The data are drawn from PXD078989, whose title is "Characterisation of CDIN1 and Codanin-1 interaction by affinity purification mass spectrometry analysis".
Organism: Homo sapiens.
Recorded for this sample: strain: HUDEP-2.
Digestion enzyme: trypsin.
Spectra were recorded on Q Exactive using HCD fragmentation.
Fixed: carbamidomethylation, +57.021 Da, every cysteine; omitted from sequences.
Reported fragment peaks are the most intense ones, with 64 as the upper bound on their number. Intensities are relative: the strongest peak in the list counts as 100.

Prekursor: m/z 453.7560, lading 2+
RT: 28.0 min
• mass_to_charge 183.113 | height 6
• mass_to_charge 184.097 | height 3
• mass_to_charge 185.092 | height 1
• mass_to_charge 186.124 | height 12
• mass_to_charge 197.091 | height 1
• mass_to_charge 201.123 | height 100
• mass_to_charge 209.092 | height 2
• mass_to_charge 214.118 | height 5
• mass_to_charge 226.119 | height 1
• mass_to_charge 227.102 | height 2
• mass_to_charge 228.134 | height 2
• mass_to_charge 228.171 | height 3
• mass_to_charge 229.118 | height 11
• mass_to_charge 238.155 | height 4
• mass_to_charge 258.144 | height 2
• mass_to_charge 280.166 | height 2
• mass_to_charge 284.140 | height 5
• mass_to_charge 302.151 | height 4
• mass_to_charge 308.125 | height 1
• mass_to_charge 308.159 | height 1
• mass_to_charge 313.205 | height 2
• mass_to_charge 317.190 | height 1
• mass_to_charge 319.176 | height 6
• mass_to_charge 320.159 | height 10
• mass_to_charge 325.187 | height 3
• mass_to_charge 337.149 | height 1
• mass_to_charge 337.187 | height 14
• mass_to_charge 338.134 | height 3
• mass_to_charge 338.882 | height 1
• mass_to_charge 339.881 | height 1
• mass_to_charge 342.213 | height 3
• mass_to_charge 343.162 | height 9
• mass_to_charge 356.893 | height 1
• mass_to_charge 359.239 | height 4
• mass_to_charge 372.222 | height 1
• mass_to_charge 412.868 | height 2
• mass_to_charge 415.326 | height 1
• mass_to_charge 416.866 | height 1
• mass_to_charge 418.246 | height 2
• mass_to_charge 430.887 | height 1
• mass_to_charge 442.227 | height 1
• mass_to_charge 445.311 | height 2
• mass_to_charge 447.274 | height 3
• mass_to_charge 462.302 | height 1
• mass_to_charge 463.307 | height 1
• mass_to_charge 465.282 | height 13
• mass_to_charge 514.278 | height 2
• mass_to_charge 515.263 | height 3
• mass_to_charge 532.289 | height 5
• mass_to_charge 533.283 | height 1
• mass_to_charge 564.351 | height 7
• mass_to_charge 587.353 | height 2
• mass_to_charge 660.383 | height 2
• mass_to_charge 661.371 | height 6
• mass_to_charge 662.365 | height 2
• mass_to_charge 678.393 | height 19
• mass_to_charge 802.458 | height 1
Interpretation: DINVKW(kyn)K, good
PTMs: oxidation to kynurenine on W6; Theoretical neutral mass: 905.4971 Da; Precursor mass error: +0.4 ppm; Bonds covered: 4 of 6; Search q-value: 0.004; Precursor neutral mass: 905.497 Da
Interpreted peaks: {"186.124": "internal NV-CO", "201.123": "a2", "214.118": "internal NV", "228.134": "internal IN", "228.171": "internal VK", "229.118": "b2", "319.176": "y2-H2O", "320.159": "y2-NH3", "337.187": "y2", "342.213": "internal NVK", "343.162": "b3", "418.246": "internal VKW(kyn)", "442.227": "b4", "447.274": "y3-H2O", "465.282": "y3", "532.289": "internal NVKW(kyn)", "564.351": "y4", "661.371": "y5-NH3", "678.393": "y5"}